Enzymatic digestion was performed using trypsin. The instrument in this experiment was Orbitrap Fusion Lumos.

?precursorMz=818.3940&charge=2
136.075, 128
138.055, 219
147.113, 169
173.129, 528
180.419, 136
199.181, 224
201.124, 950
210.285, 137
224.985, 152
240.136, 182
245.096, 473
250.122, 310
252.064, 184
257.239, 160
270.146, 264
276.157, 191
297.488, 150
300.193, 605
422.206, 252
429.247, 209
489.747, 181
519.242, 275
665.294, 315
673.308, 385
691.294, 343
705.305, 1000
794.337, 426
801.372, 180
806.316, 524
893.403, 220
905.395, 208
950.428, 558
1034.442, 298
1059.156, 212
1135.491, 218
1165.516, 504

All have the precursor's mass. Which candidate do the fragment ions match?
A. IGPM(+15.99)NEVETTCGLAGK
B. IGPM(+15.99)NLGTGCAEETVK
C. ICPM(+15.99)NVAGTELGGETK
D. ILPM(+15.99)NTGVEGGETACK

D. Tally of matched b and y ions: 2 for A, 1 for B, 1 for C and 9 for D.

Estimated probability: 99%
What each peak is: 147.113 -> y1, 199.181 -> a2, 250.122 -> y2, 422.206 -> y4, 665.294 -> y7, 673.308 -> y14-CH4SO++, 705.305 -> y14++, 794.337 -> y8, 893.403 -> y9, 950.428 -> y10, 1034.442 -> y11-NH3, 1165.516 -> y12